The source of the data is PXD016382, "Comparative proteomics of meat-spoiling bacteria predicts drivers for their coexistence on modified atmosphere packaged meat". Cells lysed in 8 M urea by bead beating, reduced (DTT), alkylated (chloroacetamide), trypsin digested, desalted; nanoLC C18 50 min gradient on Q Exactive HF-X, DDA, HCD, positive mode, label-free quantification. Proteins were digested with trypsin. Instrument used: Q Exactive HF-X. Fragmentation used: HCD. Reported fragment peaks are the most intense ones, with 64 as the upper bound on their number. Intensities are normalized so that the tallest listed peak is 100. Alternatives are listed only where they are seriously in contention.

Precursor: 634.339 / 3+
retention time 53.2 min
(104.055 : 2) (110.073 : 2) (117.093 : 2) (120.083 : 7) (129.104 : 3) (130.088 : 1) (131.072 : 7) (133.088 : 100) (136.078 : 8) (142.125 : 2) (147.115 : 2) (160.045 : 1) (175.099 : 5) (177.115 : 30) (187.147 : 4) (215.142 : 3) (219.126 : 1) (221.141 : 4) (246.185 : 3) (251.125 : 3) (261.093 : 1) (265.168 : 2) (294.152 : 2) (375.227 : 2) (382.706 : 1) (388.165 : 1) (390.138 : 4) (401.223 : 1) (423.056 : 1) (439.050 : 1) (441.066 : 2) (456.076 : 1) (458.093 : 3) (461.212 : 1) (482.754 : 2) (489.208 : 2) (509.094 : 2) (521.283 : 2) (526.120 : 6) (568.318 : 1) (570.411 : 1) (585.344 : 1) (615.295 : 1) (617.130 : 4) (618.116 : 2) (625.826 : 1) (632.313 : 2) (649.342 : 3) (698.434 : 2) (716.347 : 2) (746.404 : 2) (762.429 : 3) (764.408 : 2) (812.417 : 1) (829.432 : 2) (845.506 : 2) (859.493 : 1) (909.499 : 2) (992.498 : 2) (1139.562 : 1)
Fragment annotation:
147.115: y1 +K
294.152: y2 +M[Oxidation]
521.283: y4 +NL
649.342: y5 +Q
762.429: y6 +L
909.499: y7 +F
215.142: b2 +LT
716.347: b6
829.432: b7 +L
992.498: b8 +Y
1139.562: b9 +F
129.104: y1-18
130.088: y1-17
585.344: y5-64
632.313: y5-17
698.434: y6-64
845.506: y7-64
187.147: a2
104.055: Imm-M
110.073: Imm-H
120.083: Imm-F
136.078: Imm-Y
Top candidate: LTSYHNLYFLQNLM[Oxidation]K
ID confidence: fairly high
Modifications: oxidation on M14
Explained intensity: 22%
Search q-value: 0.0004
Residues whose order the peaks leave open: L1-T2, S3-N6, N12-L13